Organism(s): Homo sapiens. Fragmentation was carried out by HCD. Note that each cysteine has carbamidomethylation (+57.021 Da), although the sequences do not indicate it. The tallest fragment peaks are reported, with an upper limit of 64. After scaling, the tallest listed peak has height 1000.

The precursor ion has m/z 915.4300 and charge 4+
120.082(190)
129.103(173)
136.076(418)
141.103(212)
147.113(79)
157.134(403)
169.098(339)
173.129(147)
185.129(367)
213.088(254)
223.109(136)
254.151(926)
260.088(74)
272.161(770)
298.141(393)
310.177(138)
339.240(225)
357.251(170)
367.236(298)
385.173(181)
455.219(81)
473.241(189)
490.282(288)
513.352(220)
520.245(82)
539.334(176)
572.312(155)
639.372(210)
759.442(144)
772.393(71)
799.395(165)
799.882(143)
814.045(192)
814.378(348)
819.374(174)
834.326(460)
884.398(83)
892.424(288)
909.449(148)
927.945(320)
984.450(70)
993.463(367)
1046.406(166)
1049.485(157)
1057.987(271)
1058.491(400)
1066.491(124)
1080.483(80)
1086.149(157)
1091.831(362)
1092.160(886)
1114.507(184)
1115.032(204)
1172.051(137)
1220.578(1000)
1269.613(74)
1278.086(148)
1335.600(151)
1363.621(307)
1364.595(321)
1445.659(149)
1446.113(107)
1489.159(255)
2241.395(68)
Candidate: ALSLPAESYGNDPDIEMAWAMRAMQHAEVYYK with an M+1 precursor
Reliability: 0.85
Also possible: ALSLPAESYGN(deam)DPDIEMAWAMRAMQHAEVYYK (prob. 0.05)
Molecular formula: C162H241N41O50S3 | Calculated monoisotopic mass: 3656.6738 Da | Protein: Protein PBDC1 (PBDC1, Q9BVG4) | Location: 21-52 | Observed mass: 3657.691 Da (M+1 peak) | Order not shown by the fragments: A1-L2, P5-Y9, G10-N11, D14-I15, A20-Q25, A27-E28
Identified fragments (first sequence): [(1220.578, "y20(2+)"), (254.151, "b3-H2O"), (1092.160, "y28(3+) iso1"), (272.161, "b3"), (136.076, "imm(Y)"), (157.134, "a2"), (1058.491, "y17(2+) iso1"), (298.141, "int. PAE"), (993.463, "y16(2+)"), (185.129, "b2"), (1091.831, "y28(3+)"), (814.378, "y20(3+) iso1"), (169.098, "int. PA"), (927.945, "y15(2+)"), (1363.621, "y23(2+)"), (367.236, "b4-H2O"), (892.424, "y14(2+)"), (1057.987, "y17(2+)"), (213.088, "int. DP"), (141.103, "int. PA-CO"), (814.045, "y20(3+)"), (473.241, "y3"), (385.173, "int. PAES"), (129.103, "y1-H2O"), (799.395, "y13(2+)"), (1049.485, "y17-NH3(2+)"), (572.312, "y4"), (909.449, "y7"), (1278.086, "y21(2+)"), (310.177, "y2"), (1172.051, "y19(2+)"), (455.219, "y7(2+)"), (147.113, "y1"), (772.393, "y6"), (984.450, "y16-H2O(2+)")]